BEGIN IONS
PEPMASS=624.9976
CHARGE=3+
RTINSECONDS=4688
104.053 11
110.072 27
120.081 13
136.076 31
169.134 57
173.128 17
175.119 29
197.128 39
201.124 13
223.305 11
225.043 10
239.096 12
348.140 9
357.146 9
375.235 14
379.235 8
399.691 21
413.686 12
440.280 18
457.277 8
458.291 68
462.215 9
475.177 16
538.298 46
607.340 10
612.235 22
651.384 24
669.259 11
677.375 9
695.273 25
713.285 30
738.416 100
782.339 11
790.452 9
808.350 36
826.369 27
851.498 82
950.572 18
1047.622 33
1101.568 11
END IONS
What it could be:
1. (carb)-MYHHTIPVISLYSLR (near certain, 99%)
Matched intensity: 76%
Backbone bonds with an ion: 11 of 14
Protein match: Alanine--glyoxylate aminotransferase (AGXT, P21549)
Protein's organism: Homo sapiens
Residues whose order the peaks leave open: M1-H3, S13-L14
Fragment assignments: y1 = 175.119, y3 = 375.235, y4 = 538.298, y5 = 651.384, y6 = 738.416, y7 = 851.498, y8 = 950.572, y9 = 1047.622, b3 = 475.177, b4 = 612.235, b5 = 713.285, b5++ = 357.146, b6 = 826.369, b6++ = 413.686, b7++ = 462.215, b5-H2O = 695.273, b5-H2O++ = 348.140, b6-H2O = 808.350, int PV-CO = 169.134, int IS-CO = 173.128, int PV = 197.128, int IS = 201.124, M immonium = 104.053, H immonium = 110.072, Y immonium = 136.076

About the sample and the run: This sample is of Homo sapiens origin. Enzyme: trypsin. MS/MS fragmentation: HCD.